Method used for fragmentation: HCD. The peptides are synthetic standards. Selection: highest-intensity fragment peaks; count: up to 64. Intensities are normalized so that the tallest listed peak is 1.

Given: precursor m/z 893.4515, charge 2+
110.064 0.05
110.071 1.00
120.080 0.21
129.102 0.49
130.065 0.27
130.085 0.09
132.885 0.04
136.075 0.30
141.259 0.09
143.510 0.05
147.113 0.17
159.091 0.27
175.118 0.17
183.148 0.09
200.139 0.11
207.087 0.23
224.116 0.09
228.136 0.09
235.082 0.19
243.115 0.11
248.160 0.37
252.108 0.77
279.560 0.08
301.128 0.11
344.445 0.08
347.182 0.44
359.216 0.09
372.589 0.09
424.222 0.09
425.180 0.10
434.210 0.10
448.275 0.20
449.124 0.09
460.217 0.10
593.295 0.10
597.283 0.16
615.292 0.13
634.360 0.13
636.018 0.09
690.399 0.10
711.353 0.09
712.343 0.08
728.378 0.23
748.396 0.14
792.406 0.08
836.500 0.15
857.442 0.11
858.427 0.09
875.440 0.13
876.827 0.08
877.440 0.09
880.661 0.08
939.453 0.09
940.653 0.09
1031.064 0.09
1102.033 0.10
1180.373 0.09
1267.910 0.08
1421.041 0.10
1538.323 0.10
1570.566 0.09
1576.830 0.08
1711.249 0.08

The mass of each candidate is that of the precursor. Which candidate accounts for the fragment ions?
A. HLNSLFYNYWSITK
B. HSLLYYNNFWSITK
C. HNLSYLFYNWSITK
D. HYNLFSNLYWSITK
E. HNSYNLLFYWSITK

C

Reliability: secure, 99%
Fragment annotation: 110.07 [immonium H] | 120.08 [immonium F] | 129.10 [y1-H2O] | 130.09 [y1-NH3] | 136.08 [immonium Y] | 147.11 [y1] | 159.09 [immonium W] | 200.14 [int(NL-CO)] | 224.12 [a2] | 228.14 [int(NL)] | 235.08 [b2-NH3] | 248.16 [y2] | 252.11 [b2] | 301.13 [int(NW)] | 347.18 [b3-H2O] | 424.22 [int(YLF)] | 425.18 [int(FYN)] | 434.21 [b4-H2O] | 448.28 [y4] | 597.28 [b5-H2O] | 615.29 [b5] | 634.36 [y5] | 711.35 [y11²⁺] | 728.38 [b6] | 748.40 [y6] | 857.44 [b7-H2O] | 858.43 [b7-NH3] | 875.44 [b7]